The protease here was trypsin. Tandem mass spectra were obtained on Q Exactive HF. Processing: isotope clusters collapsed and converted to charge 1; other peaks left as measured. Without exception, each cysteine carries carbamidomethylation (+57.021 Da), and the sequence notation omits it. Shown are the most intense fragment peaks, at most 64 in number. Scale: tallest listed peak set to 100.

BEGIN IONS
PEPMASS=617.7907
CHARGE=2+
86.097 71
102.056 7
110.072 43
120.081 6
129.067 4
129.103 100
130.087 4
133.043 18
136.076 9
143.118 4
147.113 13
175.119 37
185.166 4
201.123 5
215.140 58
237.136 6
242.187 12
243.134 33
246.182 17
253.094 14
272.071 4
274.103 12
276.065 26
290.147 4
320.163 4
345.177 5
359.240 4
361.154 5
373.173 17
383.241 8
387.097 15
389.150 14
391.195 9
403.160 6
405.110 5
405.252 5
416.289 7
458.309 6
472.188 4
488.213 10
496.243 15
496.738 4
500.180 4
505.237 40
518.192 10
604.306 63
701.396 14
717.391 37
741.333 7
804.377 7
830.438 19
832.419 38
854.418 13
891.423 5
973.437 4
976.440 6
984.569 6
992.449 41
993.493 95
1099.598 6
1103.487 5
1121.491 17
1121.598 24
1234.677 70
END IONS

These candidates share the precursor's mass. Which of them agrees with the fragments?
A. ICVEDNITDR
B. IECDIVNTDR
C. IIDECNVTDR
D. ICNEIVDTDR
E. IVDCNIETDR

Answer: B

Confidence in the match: 99%
Assignments: 175.119 (y_1 +R) | 290.147 (y_2 +D) | 391.195 (y_3 +T) | 505.237 (y_4 +N) | 604.306 (y_5 +V) | 717.391 (y_6 +I) | 832.419 (y_7 +D) | 992.449 (y_8 +C) | 1121.491 (y_9 +E) | 243.134 (b_2 +IE) | 518.192 (b_4 +CD) | 488.213 (y_4-17) | 1103.487 (y_9-18) | 500.180 (b_4-18) | 215.140 (a_2) | 276.065 (int CD) | 387.097 (int ECD-18) | 389.150 (int CDI) | 405.110 (int ECD) | 86.097 (Imm-L/I) | 102.056 (Imm-E) | 133.043 (Imm-C(cam))